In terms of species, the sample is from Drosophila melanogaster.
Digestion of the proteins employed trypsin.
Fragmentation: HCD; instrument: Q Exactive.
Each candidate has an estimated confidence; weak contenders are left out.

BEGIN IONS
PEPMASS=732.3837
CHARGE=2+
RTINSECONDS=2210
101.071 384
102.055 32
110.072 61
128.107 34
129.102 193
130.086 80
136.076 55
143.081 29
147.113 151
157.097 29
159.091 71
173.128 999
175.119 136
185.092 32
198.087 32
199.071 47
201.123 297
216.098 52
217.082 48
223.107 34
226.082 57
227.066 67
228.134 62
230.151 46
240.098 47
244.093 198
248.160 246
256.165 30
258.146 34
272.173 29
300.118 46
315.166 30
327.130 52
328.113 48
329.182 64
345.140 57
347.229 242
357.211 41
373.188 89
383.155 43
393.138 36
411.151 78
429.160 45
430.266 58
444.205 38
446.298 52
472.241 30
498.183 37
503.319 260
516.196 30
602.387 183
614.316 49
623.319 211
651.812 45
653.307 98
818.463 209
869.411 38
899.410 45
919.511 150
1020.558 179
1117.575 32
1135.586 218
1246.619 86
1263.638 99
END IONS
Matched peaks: 147.11 [y1+]; 248.16 [y2+]; 347.23 [y3+]; 446.30 [y4+]; 503.32 [y5+]; 602.39 [y6+]; 818.46 [y8+]; 919.51 [y9+]; 1020.56 [y10+]; 1135.59 [y11+]; 1263.64 [y12+]; 201.12 [b2+]; 329.18 [b3+]; 444.21 [b4+]; 129.10 [y1-H2O+]; 130.09 [y1-NH3+]; 230.15 [y2-H2O+]; 357.21 [y7-H2O++]; 1117.58 [y11-H2O+]; 1246.62 [y12-NH3+]; 623.32 [y12-H2O++]; 173.13 [a2+]; 157.10 [internal VG]; 199.07 [internal DT-H2O]; 216.10 [internal QD-CO]; 217.08 [internal DT]; 228.13 [internal VQ]; 244.09 [internal QD]; 256.17 [internal VGV]; 327.13 [internal QDT-H2O]; 345.14 [internal QDT]; 101.07 [imm(Q)]; 102.06 [imm(E)]
Assignment: TVQDTTSEVGVVTK
Probability: 0.99
Also possible: n/a
Calculated mass: 1462.7515 Da | Matched intensity: 76% | Bonds covered: 11 of 13 | Order taken from the database: T1-V2, S7-E8